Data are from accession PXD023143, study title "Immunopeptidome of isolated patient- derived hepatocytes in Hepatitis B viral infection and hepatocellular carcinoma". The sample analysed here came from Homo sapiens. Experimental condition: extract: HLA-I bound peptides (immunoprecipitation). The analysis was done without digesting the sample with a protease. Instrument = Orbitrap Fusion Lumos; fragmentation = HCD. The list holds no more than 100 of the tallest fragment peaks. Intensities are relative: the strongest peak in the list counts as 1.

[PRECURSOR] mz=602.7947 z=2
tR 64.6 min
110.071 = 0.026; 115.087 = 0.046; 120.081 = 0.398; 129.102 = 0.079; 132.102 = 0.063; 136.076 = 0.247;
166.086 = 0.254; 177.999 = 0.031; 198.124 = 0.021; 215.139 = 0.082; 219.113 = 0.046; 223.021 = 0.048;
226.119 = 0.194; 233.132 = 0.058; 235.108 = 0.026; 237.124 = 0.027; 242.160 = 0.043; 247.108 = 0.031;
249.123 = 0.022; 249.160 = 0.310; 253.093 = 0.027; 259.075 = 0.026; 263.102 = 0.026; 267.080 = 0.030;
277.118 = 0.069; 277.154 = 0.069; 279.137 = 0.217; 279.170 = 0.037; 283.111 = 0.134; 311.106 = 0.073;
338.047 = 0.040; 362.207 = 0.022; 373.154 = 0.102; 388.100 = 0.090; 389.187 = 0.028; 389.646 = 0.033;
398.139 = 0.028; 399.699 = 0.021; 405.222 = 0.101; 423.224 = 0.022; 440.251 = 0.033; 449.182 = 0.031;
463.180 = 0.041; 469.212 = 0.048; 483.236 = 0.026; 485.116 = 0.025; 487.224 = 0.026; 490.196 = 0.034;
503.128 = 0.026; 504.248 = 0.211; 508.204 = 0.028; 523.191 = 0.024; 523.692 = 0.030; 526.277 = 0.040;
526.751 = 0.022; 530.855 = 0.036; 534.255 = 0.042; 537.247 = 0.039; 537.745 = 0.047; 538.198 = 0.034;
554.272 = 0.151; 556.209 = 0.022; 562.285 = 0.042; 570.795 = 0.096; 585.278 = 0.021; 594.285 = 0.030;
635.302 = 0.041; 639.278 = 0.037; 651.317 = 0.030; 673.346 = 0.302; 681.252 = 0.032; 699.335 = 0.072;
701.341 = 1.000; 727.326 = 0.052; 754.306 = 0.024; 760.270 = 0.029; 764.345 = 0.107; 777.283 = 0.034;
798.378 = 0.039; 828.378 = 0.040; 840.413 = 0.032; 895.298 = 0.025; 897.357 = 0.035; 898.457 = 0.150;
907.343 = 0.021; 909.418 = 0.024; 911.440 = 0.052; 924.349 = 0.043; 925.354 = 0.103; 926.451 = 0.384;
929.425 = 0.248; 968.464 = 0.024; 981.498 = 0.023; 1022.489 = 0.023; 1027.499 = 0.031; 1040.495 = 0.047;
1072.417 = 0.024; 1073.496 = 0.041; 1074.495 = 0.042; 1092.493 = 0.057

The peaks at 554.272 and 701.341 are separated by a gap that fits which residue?
They sit 147.069 apart, and that matches phenylalanine (F) (residue mass 147.068).

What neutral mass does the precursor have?
1203.575 Da [(m/z − 1.00728) × 2].

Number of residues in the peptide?
9 amino acid residues.

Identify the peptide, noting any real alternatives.
RYYAFPQM[+15.9949]I (almost certain)

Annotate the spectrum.
132.102 [y1], 279.137 [y2], 504.248 [y4], 651.317 [y5], 483.236 [b3], 554.272 [b4], 701.341 [b5], 399.699 [b6^2+], 926.451 [b7], 1073.496 [b8], 537.247 [b8^2+], 215.139 [y2-64], 389.187 [y3-18], 440.251 [y4-64], 487.224 [y4-17], 909.418 [b7-17], 526.277 [a4], 673.346 [a5], 898.457 [a7], 570.795 [parent-64^2+], 594.285 [parent-17^2+], 373.154 [internal PQM[+15.9949]], 120.081 [imm. F], 136.076 [imm. Y], 537.745 [b8^2+ M+1], 1074.495 [b8 M+1]
Probably mixed in: LYTEKFEEF, 2+, precursor 603.29. Ions: 166.086 [y1], 277.154 [b2], 699.335 [y5], 828.378 [y6], 929.425 [y7], 1040.495 [b8], 1092.493 [y8]